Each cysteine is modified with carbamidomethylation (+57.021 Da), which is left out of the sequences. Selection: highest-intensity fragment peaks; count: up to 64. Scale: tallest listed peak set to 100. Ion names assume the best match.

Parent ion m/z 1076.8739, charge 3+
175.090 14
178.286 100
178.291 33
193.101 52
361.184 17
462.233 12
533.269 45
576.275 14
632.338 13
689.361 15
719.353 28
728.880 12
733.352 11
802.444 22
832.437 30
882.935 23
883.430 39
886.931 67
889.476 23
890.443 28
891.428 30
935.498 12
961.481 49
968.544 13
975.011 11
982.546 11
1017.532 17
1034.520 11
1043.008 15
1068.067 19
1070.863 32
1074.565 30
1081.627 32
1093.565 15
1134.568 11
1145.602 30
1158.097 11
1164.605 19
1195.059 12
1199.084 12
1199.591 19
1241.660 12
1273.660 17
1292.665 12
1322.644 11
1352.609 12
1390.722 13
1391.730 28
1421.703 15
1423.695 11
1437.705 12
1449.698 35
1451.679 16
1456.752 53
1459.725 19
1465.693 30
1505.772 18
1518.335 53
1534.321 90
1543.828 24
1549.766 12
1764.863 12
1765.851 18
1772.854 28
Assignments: 719.353 y(6) | 728.880 b(13)++ | 832.437 y(7) | 886.931 y(16)++ | 961.481 y(8) | 968.544 b(9) | 1070.863 prec-H2O+++ | 1074.565 y(9) | 1081.627 b(10) | 1134.568 b(21)++ | 1145.602 y(10) | 1199.084 b(22)++ | 1199.591 b(22)++ isotope | 1241.660 b(11) | 1273.660 y(11) | 1456.752 b(13) | 1459.725 y(13) | 1465.693 y(26)++ | 1772.854 y(16)
Call: KLGVDIDNLLCSQPDTGEQALEICD[+14.0157]ALAR
Posterior probability: 35%
Also possible: another sequence or form (prob. 65%)
Observed mass: 3227.600 Da

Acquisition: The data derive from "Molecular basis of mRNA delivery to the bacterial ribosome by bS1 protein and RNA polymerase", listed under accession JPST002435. The sample derives from Escherichia coli. Sample conditions: fraction: peptide SEC fraction 6. The protease here was trypsin. The spectra come from Orbitrap Fusion Lumos, and fragmentation was by HCD.